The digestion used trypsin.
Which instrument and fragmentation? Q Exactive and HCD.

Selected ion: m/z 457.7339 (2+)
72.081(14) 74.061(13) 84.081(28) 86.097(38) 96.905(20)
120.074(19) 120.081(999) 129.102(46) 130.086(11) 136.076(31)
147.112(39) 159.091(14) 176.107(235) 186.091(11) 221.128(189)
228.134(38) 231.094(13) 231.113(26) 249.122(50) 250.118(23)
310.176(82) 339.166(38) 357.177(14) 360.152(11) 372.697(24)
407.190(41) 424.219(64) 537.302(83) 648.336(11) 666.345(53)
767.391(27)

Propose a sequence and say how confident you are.
FTELNYK
Certainty: confident, 99%
Other contenders: n/a

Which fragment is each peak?
120.081 -> imm(F) | 221.128 -> a2 | 537.302 -> y4 | 310.176 -> y2 | 424.219 -> y3 | 666.345 -> y5 | 249.122 -> b2 | 129.102 -> y1-18 | 407.190 -> y3-17 | 147.112 -> y1 | 339.166 -> internal ELN-18 | 86.097 -> imm(L/I) | 228.134 -> internal LN | 136.076 -> imm(Y) | 84.081 -> imm(K-17) | 767.391 -> y6 | 231.113 -> b2-18 | 357.177 -> internal ELN | 74.061 -> imm(T) | 360.152 -> b3-18 | 130.086 -> y1-17 | 648.336 -> y5-18

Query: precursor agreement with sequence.
The deviation from the calculated m/z of 457.7345 is -1.4 ppm.